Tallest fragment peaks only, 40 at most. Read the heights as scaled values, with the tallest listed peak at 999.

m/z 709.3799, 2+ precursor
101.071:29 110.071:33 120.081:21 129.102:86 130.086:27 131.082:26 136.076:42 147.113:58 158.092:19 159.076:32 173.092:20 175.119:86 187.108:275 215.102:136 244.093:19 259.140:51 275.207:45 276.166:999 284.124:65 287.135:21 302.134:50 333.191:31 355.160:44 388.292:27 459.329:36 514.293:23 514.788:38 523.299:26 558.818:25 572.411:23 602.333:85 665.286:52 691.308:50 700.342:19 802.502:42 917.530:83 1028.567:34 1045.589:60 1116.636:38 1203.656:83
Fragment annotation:
ion	m/z
y1	147.113
y2	275.207
y3	388.292
y4	459.329
y5	572.411
y7	802.502
y8	917.530
y9	1045.589
y9++	523.299
y10	1116.636
y10++	558.818
y11	1203.656
y11++	602.333
b2	215.102
b3	302.134
y1-H2O	129.102
y1-NH3	130.086
y9-NH3	1028.567
y9-H2O++	514.293
y9-NH3++	514.788
b3-H2O	284.124
b4-H2O	355.160
a2	187.108
internal-SA-CO	131.082
internal-SA	159.076
internal-QD	244.093
internal-SAQ	287.135
immonium Q	101.071
Assignment: DVSAQDTELALKK
Conf.: confident, 99%
Theoretical neutral mass: 1416.7460 Da | Intensity explained: 52% | Cleavages seen: 10 of 12 | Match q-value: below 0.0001 | Taxon: Mus musculus | Observed mass: 1416.745 Da | Order not shown by the fragments: D1-V2, T7-E8

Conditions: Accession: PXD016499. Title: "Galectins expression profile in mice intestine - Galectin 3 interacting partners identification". Derived from Mus musculus. Jejunum enterocyte lysates (Triton X-100/NP40); lactose-agarose pull-down with on-bead trypsin/LysC digestion, or Gal3-His Ni-NTA pull-down, SDS-PAGE band, in-gel digestion, StageTip desalting; nanoLC-MS/MS on Q Exactive HF-X or Orbitrap Fusion. Recorded for this sample: strain: C57BL/6; material: jejunum enterocytes. Protein digestion was performed with trypsin. Fragmentation method: HCD.